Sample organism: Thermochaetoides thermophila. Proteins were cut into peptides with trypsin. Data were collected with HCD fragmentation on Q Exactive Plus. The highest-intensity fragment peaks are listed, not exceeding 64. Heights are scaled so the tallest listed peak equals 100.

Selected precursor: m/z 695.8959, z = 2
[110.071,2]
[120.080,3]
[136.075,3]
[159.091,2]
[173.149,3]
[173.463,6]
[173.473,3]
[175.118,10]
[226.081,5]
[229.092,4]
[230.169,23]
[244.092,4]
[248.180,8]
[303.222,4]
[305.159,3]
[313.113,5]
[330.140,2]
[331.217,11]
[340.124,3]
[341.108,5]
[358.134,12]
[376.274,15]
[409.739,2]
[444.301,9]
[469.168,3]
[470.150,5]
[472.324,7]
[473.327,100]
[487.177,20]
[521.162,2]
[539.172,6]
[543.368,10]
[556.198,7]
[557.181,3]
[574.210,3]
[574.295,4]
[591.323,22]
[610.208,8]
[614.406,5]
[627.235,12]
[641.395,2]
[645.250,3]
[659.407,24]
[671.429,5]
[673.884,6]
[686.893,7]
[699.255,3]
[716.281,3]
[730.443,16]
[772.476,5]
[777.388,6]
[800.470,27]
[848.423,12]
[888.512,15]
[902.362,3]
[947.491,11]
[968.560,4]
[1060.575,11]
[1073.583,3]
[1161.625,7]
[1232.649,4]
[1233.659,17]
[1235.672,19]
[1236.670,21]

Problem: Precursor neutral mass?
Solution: The calculation (m/z − 1.00728) × 2 returns 1389.777 Da.

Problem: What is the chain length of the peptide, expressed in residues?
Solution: It has 11 residues.

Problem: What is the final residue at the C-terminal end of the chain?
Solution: Arginine (R)

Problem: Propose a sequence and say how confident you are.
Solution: (tmt)-TLVAGEPATFR, probability 0.99

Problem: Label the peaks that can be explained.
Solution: y1 = 175.118 | y5 = 591.323 | y7 = 777.388 | y8 = 848.423 | y9 = 947.491 | y10 = 1060.575 | b1 = 331.217 | b2 = 444.301 | b3 = 543.368 | b4 = 614.406 | b5 = 671.429 | b6 = 800.470 | b8 = 968.560 | y2-NH3 = 305.159 | y5-NH3 = 574.295 | a1 = 303.222 | a6 = 772.476 | precursor-H2O²⁺ = 686.893 | imm. F = 120.080 | cleaved tag = 230.169

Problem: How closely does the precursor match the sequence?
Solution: m/z calculated: 695.8982. Resulting error: -3.3 ppm.

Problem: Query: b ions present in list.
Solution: b1, b2, b3, b4, b5, b6 and b8.